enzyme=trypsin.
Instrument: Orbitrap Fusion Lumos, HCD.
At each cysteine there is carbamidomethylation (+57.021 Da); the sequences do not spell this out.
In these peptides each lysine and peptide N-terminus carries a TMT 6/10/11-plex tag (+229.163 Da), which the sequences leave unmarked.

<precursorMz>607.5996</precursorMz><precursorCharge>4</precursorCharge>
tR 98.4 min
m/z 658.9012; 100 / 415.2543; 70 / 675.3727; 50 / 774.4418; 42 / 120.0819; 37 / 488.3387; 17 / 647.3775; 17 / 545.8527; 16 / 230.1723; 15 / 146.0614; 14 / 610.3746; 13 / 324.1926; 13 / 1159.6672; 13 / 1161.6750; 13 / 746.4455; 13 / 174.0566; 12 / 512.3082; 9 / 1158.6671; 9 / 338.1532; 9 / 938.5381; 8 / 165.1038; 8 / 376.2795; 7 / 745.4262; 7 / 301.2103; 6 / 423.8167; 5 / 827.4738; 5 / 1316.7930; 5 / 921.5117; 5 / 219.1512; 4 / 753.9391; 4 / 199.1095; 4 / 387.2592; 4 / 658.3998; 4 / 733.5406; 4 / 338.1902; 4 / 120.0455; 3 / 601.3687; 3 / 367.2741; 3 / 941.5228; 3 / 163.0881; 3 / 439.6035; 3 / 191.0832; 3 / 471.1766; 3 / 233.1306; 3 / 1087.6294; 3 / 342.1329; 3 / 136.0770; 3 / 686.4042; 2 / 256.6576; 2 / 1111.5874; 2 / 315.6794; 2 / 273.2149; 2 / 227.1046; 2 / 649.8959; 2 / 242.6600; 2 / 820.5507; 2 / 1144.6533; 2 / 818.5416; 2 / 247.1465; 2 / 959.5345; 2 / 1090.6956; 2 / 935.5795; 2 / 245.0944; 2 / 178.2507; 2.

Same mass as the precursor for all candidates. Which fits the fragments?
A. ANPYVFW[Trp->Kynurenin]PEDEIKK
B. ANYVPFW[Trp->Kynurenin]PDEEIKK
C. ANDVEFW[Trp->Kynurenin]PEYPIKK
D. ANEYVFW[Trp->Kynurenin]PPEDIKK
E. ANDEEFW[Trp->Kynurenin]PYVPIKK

A
Number of matched b and y ions: 20 for A, 16 for B, 6 for C, 8 for D and 6 for E.

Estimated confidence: 90%
Interpreted peaks:
imm. F	120.0819
imm. Y	136.0770
internal PE-28	199.1095
internal VF-28	219.1512
internal PE	227.1046
cleaved tag	230.1723
internal VF	247.1465
a(1)	273.2149
b(1)	301.2103
internal FW[Trp->Kynurenin]	338.1532
internal PED	342.1329
y(2)^2	367.2741
y(1)	376.2795
a(2)	387.2592
b(2)	415.2543
y(3)^2	423.8167
y(7)^3	439.6035
internal PEDE	471.1766
y(4)^2	488.3387
b(3)	512.3082
y(5)^2	545.8527
y(6)-18^2	601.3687
y(6)^2	610.3746
a(4)	647.3775
y(7)-18^2	649.8959
y(7)^2	658.9012
b(4)	675.3727
y(2)	733.5406
y(8)-17^2	745.4262
a(5)	746.4455
y(8)^2	753.9391
b(5)	774.4418
y(9)^2	827.4738
b(6)	921.5117
internal PEDEIK	941.5228
y(5)	1090.6956
b(7)	1111.5874
y(7)	1316.7930